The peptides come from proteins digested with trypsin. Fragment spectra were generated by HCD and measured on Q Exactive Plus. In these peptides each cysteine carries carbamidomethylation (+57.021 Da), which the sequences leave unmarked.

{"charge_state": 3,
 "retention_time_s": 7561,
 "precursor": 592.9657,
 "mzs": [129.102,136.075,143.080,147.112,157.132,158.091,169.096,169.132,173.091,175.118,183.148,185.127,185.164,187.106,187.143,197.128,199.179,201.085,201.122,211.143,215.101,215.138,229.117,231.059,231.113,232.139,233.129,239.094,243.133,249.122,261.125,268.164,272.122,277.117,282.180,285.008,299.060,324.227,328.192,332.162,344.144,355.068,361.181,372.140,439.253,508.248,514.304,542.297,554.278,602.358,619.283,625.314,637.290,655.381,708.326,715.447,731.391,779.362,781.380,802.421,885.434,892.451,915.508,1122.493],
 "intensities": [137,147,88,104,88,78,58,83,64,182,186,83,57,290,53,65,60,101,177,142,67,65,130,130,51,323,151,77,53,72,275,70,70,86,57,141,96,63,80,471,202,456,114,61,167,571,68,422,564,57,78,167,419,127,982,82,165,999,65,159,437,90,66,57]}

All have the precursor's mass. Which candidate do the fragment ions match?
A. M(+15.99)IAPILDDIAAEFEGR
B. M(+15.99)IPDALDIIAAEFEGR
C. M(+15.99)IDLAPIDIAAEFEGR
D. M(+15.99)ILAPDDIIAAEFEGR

Best fit: A
The matched b and y ions number 14 for A, 10 for B, 10 for C and 11 for D.

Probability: 0.99
Peak identities:
m/z 143.080: int. AA
m/z 157.132: int. IA-CO
m/z 158.091: y1-NH3
m/z 169.096: int. AP
m/z 173.091: int. AE-CO
m/z 175.118: y1
m/z 183.148: int. PI-CO
m/z 185.127: int. IA
m/z 197.128: b2-CH4SO
m/z 201.085: int. AE
m/z 201.122: int. LD-CO
m/z 211.143: int. PI
m/z 229.117: int. LD
m/z 231.059: int. DD
m/z 232.139: y2
m/z 233.129: a2
m/z 249.122: int. EF-CO
m/z 261.125: b2
m/z 268.164: b3-CH4SO
m/z 272.122: int. AAE
m/z 277.117: int. EF
m/z 282.180: int. IAP
m/z 324.227: int. PIL
m/z 332.162: b3
m/z 344.144: int. LDD
m/z 361.181: y3
m/z 439.253: int. PILD
m/z 508.248: y4
m/z 514.304: a5
m/z 542.297: b5
m/z 554.278: int. PILDD
m/z 619.283: y5-H2O
m/z 637.290: y5
m/z 655.381: b6
m/z 708.326: y6
m/z 779.362: y7
m/z 885.434: b8
m/z 892.451: y8
m/z 1122.493: y10